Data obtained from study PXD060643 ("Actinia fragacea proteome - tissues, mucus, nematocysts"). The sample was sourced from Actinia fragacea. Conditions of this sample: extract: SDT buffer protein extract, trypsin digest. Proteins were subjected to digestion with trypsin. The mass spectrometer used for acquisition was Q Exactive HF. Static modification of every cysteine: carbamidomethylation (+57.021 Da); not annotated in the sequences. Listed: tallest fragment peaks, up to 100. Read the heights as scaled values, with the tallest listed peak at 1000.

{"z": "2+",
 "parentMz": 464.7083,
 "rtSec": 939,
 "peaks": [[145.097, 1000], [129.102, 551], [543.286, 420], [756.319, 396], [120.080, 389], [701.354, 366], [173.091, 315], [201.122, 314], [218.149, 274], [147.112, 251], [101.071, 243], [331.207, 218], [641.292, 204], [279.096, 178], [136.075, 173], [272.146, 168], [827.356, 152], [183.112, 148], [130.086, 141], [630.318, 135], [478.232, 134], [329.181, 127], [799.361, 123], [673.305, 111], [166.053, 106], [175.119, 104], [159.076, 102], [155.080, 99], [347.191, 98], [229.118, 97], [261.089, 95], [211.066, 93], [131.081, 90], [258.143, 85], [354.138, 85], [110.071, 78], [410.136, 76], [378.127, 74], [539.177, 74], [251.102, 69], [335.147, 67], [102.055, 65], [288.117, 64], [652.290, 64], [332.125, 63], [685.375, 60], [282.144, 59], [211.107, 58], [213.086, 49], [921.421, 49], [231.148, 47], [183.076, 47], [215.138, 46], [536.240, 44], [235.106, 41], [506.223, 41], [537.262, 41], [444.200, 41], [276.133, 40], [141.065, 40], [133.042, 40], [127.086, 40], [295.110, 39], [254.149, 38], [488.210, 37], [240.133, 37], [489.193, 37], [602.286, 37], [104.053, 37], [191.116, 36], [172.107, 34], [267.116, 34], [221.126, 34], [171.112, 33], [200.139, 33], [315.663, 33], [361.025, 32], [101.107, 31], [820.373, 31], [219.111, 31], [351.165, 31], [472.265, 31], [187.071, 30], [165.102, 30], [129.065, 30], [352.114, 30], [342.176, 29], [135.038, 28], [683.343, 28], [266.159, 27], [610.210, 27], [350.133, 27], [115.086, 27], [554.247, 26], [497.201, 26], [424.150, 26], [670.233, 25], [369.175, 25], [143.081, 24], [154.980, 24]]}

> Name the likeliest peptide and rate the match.
TADYMEAK
Match confidence: 99%

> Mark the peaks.
a2 (145.097), y1-H2O (129.102), y6 (756.319), b2 (173.091), y2-NH3 (201.122), y2 (218.149), y1 (147.112), y5 (641.292), imm Y (136.075), y7 (827.356), y1-NH3 (130.086), y4 (478.232), y3-H2O (329.181), b2-H2O (155.080), y3 (347.191), int. DYM (410.136), int. DYME (539.177), imm E (102.055), b3 (288.117), int. MEA (332.125), imm M (104.053), y2-H2O (200.139), imm K (101.107), int. ADY (350.133), int. YME (424.150)

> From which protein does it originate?
ZP domain-containing protein-like (LOC116301744, A0A6P8IIX3, Actinia tenebrosa), residues 46 to 53.

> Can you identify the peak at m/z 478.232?
m/z 478.232 is labelled y4, which refers to the last 4 residues (MEAK), charge 1+.